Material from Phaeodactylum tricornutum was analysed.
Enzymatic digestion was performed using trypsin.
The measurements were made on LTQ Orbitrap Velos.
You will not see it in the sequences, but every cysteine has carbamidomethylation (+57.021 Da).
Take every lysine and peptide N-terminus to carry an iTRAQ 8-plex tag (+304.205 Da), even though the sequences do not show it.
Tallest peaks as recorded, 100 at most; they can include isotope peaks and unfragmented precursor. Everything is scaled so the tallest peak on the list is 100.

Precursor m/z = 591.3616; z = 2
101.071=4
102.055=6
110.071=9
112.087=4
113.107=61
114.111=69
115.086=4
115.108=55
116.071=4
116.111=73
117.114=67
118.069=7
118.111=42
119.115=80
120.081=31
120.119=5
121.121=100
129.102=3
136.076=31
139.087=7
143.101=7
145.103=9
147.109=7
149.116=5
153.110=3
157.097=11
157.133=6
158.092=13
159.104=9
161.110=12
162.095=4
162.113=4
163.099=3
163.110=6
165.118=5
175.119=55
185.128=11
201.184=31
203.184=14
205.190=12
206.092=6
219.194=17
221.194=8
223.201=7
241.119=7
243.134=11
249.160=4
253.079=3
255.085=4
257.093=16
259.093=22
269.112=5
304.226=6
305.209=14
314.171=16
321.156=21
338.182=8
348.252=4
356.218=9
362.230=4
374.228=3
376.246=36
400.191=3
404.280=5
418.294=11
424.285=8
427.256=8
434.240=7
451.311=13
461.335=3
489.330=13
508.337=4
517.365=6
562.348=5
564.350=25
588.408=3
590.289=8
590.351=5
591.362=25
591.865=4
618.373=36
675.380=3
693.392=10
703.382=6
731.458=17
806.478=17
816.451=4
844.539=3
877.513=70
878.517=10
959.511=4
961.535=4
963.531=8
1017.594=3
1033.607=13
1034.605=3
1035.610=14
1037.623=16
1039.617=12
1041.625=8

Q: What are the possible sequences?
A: AIELLYR
Probability: 99%
Next best: none close

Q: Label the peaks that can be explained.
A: 175.119 y1 | 338.182 y2 | 564.350 y4 | 693.392 y5 | 806.478 y6 | 376.246 b1 | 489.330 b2 | 618.373 b3 | 731.458 b4 | 844.539 b5 | 158.092 y1-NH3 | 321.156 y2-NH3 | 434.240 y3-NH3 | 675.380 y5-H2O | 348.252 a1 | 461.335 a2 | 591.362 parent++ | 356.218 int(IEL) | 102.055 Imm-E | 112.087 Imm-R-NH3 | 136.076 Imm-Y | 113.107 tag reporter | 114.111 tag reporter | 115.108 tag reporter | 116.111 tag reporter | 117.114 tag reporter | 118.111 tag reporter | 119.115 tag reporter | 120.119 tag reporter | 121.121 tag reporter | 591.865 parent++ M+1

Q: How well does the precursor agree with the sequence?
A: Error in ppm: -3.1 (calculated m/z 591.3634).

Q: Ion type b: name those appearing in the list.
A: b1, b2, b3, b4 and b5.

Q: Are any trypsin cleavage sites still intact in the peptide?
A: None were missed.